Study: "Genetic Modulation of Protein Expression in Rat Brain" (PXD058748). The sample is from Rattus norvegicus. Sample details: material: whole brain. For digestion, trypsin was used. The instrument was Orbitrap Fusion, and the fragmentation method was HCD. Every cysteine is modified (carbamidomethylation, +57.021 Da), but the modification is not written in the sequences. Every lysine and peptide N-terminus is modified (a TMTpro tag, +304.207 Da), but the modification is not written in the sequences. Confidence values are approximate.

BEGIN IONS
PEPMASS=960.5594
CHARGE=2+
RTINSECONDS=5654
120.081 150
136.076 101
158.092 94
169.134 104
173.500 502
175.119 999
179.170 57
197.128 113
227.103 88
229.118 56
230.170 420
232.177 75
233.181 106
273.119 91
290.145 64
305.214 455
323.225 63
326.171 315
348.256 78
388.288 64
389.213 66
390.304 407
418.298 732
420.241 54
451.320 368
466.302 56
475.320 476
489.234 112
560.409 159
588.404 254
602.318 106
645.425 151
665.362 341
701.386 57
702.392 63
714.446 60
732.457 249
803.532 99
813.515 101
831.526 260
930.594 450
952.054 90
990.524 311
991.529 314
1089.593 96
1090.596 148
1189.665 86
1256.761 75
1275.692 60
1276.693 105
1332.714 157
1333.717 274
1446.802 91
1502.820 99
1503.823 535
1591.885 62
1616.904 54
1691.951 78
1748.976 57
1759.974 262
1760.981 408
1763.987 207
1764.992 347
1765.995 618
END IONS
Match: LGLGSVVPVEYLVDR [99%]
Error: -0.5 ppm | Cleavages seen: 11 of 14 | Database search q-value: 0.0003 | Protein: Lysine-specific demethylase (Kdm3b, A0A8I5ZXX2) | Protein positions: 130-144 | Measured neutral mass: 1919.104 Da
Peak identities: 175.119 is y1 | 290.145 is y2 | 389.213 is y3 | 665.362 is y5 | 990.524 is y8 | 1089.593 is y9 | 1275.692 is y11 | 1332.714 is y12 | 1502.820 is y14 | 418.298 is b1 | 475.320 is b2 | 588.404 is b3 | 645.425 is b4 | 732.457 is b5 | 831.526 is b6 | 930.594 is b7 | 158.092 is y1-NH3 | 273.119 is y2-NH3 | 714.446 is b5-H2O | 813.515 is b6-H2O | 390.304 is a1 | 560.409 is a3 | 803.532 is a6 | 952.054 is p-NH3++ | 169.134 is internal VP-CO | 197.128 is internal VP | 229.118 is internal VE | 326.171 is internal PVE | 489.234 is internal PVEY | 602.318 is internal PVEYL | 701.386 is internal PVEYLV | 136.076 is imm Y | 305.214 is cleaved tag | 991.529 is y8 M+1